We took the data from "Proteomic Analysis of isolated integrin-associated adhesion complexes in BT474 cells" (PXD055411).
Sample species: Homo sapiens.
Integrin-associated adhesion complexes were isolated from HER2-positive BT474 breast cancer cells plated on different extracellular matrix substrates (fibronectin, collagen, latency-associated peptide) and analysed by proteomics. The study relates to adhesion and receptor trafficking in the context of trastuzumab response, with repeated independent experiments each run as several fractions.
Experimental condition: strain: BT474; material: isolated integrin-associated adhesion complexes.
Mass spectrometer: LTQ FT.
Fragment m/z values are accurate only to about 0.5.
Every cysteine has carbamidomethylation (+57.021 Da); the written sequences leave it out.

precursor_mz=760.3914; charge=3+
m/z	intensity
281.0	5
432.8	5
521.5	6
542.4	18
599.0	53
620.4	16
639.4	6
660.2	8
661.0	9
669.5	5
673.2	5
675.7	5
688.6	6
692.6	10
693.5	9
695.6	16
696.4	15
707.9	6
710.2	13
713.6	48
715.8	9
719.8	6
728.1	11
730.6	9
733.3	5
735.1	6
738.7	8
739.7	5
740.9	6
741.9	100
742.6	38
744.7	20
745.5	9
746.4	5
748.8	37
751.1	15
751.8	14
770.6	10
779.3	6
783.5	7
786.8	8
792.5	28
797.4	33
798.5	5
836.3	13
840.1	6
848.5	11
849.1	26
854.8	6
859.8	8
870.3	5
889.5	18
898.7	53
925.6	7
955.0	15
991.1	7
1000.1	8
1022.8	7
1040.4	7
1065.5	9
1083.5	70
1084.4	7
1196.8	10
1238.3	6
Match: no peptide assigned
Observed mass: 2278.152 Da